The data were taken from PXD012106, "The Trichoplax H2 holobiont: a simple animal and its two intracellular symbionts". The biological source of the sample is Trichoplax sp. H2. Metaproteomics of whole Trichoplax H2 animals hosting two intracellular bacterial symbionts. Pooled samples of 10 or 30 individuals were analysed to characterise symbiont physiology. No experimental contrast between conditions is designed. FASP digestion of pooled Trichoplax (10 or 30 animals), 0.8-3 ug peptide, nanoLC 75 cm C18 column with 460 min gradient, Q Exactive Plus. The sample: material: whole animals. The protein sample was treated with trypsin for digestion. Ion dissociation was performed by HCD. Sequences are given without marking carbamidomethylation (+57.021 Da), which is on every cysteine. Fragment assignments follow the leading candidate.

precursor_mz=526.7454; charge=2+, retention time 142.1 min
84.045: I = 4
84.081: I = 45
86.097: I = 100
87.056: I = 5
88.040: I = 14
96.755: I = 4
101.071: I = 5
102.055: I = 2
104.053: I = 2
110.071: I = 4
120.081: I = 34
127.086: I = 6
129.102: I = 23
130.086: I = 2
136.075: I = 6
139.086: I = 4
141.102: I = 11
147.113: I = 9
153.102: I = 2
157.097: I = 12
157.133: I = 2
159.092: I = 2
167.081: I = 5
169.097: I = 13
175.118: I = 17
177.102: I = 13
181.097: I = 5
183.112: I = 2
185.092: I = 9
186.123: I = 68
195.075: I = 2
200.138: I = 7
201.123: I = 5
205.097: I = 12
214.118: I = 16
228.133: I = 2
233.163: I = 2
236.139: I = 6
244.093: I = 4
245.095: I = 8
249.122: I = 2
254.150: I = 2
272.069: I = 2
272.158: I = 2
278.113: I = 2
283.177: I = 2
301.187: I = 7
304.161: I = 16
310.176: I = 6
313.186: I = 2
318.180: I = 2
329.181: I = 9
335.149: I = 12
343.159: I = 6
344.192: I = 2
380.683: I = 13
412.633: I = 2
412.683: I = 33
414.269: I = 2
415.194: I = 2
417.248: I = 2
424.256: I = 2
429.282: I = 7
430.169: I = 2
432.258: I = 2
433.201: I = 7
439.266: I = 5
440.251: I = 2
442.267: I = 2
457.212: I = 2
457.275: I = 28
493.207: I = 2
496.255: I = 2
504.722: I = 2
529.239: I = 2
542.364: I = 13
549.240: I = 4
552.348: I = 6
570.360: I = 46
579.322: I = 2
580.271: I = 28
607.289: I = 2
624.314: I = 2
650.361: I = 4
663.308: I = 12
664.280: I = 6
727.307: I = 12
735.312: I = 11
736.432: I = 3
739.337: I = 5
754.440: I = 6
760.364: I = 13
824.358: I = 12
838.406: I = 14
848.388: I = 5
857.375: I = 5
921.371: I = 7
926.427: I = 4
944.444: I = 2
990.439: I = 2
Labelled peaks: imm. L/I (86.097), imm. F (120.081), y1 (175.118), imm. D (88.040), a2 (177.102), y2 (335.149), b2 (205.097), y6 (735.312), y5 (664.280), y7 (848.388), y4 (549.240), b3 (318.180)
Top candidate: GFLADVDCR [0.99]
Chemical formula: C44H69N13O15S; Monoisotopic mass: 1051.4757 Da
Likely interfering peptide: KGTGIIPSPM[Oxidation]FEER, charge 3, m/z 526.60; its peaks: b2 (186.123), y2 (304.161), b4 (344.192), y3 (433.201), b5 (457.275), b6 (570.360), y4 (580.271), y5 (727.307), b8 (754.440), y6 (824.358)